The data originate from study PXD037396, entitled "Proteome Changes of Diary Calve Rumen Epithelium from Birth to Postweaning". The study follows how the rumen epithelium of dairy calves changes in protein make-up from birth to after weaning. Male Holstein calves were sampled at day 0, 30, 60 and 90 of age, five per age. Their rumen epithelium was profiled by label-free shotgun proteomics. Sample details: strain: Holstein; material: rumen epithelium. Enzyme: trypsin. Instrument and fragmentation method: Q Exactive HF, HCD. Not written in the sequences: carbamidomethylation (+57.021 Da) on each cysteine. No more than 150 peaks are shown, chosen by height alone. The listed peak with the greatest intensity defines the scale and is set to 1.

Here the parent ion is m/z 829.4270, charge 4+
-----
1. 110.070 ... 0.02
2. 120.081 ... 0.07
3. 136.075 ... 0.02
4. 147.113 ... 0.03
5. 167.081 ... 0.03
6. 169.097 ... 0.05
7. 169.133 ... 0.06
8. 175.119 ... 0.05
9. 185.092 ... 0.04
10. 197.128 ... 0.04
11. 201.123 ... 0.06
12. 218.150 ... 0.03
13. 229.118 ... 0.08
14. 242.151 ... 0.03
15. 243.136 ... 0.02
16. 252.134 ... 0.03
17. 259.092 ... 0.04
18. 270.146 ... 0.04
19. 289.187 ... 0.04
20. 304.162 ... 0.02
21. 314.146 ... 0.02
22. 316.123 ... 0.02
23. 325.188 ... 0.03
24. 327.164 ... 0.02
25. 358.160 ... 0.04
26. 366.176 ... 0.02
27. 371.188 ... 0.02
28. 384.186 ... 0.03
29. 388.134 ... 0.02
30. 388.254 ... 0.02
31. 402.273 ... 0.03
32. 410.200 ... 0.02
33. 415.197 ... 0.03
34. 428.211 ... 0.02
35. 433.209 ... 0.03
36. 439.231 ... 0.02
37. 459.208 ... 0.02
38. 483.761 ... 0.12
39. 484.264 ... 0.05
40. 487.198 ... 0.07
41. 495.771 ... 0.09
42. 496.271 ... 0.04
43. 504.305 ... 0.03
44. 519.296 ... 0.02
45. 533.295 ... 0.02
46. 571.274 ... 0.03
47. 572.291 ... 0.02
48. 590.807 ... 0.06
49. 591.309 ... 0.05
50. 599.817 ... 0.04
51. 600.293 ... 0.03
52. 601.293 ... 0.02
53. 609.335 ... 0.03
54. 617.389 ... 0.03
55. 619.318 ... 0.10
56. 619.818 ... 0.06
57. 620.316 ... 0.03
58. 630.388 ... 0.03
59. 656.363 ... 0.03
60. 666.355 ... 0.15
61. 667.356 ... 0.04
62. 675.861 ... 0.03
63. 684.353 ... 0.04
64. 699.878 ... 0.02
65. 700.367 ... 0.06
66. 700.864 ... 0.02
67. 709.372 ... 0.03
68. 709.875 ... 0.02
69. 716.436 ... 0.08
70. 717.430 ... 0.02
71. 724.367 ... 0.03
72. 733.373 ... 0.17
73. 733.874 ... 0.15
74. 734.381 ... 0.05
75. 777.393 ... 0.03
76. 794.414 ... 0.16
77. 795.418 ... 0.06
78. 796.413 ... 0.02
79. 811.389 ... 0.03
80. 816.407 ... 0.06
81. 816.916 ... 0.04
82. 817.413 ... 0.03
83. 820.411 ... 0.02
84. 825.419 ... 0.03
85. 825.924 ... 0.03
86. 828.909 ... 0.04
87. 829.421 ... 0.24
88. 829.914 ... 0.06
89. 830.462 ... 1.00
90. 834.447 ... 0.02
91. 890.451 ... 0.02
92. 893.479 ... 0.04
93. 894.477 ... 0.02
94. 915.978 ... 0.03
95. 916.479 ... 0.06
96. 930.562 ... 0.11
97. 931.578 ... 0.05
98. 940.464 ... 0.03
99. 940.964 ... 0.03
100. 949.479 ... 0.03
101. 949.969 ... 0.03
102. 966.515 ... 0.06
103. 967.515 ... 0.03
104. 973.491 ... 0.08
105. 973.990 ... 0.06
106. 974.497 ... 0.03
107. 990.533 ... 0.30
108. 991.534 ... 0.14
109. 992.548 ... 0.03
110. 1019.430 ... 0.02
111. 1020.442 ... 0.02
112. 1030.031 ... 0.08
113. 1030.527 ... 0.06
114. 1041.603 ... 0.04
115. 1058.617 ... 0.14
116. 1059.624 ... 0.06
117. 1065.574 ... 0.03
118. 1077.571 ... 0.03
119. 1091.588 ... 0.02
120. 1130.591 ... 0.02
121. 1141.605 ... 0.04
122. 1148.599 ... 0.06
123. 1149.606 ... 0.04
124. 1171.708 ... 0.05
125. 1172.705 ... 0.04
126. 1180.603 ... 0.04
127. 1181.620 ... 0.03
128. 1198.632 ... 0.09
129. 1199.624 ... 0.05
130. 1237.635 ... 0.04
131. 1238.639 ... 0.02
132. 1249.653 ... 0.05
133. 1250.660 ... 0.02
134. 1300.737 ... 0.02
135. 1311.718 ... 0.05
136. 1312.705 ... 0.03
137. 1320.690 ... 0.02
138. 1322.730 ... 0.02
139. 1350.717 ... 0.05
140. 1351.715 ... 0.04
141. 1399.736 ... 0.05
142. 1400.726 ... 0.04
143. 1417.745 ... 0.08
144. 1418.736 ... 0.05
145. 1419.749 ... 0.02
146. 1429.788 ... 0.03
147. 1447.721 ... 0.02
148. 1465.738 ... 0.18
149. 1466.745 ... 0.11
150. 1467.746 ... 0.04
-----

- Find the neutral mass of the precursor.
  3313.679 Da; that is (m/z − 1.00728) times 4.

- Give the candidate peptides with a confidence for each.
  * RPIHLSFDVDGLDPSFTPATGTPVQGGLTYR (99%)

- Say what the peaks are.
  990.533: y9
829.421: p^4
1465.738: b13
733.373: b13^2
794.414: y7
666.355: y6
733.874: b13^2 M+1
991.534: y9 M+1
483.761: b8^2
1466.745: b13 M+1
619.318: b11^2
495.771: y9^2
229.118: int(LD)
1417.745: y14
120.081: immonium F
700.367: y14-18^2
816.407: b15-18^2
1148.599: y11
201.123: int(LS)
966.515: b8
619.818: b11^2 M+1
169.133: int(PV-28)
590.807: b10^2
795.418: y7 M+1
916.479: y18-18^2
1418.736: y14 M+1
1350.717: b12
734.381: b13^2 M+2
484.264: b8^2 M+1
169.097: int(PA)
1249.653: y12
175.119: y1
1399.736: y14-18
591.309: b10^2 M+1
496.271: y9^2 M+1
816.916: b15-18^2 M+1
667.356: y6 M+1
270.146: int(TPA)
1180.603: b10
197.128: int(PV)
1237.635: b11
1467.746: b13 M+2
893.479: y8
1149.606: y11 M+1
1351.715: b12 M+1
185.092: int(PS)
825.419: b15^2
940.464: b17-18^2
825.924: b15^2 M+1
504.305: b4
949.479: b17^2
617.389: b5
433.209: int(PSFT)
724.367: b13-18^2
709.372: y14^2
940.964: b17-18^2 M+1
967.515: b8 M+1
325.188: int(PVQ)
1065.574: b9
777.393: y7-17
252.134: int(TPA-18)
620.316: b11^2 M+2
167.081: int(PS-18)
817.413: b15-18^2 M+2
609.335: y5
675.861: b12^2
1419.749: y14 M+2
700.864: y14-18^2 M+1
110.070: immonium H
428.211: int(PATGT)
1091.588: y10
439.231: y3
327.164: int(PATG)
1130.591: y11-18
890.451: b16-17^2
1320.690: y13
894.477: y8 M+1
136.075: immonium Y
1238.639: b11 M+1
709.875: y14^2 M+1
1447.721: b13-18
533.295: b9^2
1250.660: y12 M+1
601.293: int(PSFTPA)

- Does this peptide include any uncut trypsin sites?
  No missed cleavages.